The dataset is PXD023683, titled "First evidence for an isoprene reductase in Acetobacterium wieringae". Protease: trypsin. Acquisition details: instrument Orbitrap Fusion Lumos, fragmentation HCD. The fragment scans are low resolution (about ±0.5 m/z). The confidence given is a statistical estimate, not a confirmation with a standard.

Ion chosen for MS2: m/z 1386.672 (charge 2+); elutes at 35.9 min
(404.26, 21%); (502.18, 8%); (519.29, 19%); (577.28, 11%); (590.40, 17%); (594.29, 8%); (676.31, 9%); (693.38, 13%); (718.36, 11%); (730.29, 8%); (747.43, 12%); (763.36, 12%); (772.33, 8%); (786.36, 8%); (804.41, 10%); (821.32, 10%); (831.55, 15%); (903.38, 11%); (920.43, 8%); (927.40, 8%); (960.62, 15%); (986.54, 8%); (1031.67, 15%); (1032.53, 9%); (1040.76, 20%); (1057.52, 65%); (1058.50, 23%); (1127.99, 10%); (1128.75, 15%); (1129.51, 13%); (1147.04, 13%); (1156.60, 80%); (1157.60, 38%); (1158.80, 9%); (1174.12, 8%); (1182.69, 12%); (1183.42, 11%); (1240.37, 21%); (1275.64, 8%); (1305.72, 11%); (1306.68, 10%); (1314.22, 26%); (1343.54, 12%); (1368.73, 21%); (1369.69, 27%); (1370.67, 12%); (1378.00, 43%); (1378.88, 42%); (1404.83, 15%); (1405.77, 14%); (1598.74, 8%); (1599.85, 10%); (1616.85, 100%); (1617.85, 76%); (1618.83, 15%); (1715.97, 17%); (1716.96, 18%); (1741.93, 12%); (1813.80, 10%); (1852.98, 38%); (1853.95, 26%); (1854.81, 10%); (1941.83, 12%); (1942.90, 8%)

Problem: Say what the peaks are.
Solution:
404.26 → y3+ +KEK
519.29 → y4+ +D
590.40 → y5+ +A
718.36 → y6+ +Q
831.55 → y7+ +L
960.62 → y8+ +E
1031.67 → y9+ +A
1275.64 → y11+ +MI
1404.83 → y12+ +E
1616.85 → y14+ +PD
1715.97 → y15+ +V
1852.98 → y16+ +H
927.40 → y16++
1040.76 → y19++ +AGV
1182.69 → y22++ +ANV
594.29 → b5+
693.38 → b6+ +V
821.32 → b8+ +AG
920.43 → b9+ +V
1057.52 → b10+ +H
1156.60 → b11+ +V
1368.73 → b13+ +PD
1741.93 → b16+ +EMI
1941.83 → b18+ +AE
502.18 → y4-NH3+
1598.74 → y14-H2O+
1599.85 → y14-NH3+
577.28 → b5-NH3+
676.31 → b6-NH3+
747.43 → b7-NH3+
804.41 → b8-NH3+
903.38 → b9-NH3+
1378.00 → precursor-H2O++
1032.53 → y9+ isotope
1058.50 → b10+ isotope
1157.60 → b11+ isotope
1405.77 → y12+ isotope
1617.85 → y14+ isotope
1716.96 → y15+ isotope
1853.95 → y16+ isotope
1942.90 → b18+ isotope

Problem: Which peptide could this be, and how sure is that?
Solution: YMNANVAGVHVPDEMIAELQADKEK
Confidence: 99%
Close rivals: n/a

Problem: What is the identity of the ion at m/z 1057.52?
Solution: mz=1057.52; ion=b10+; description=the first 10 residues (YMNANVAGVH), charge 1+

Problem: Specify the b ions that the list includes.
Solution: b5, b6, b8, b9, b10, b11, b13, b16 and b18.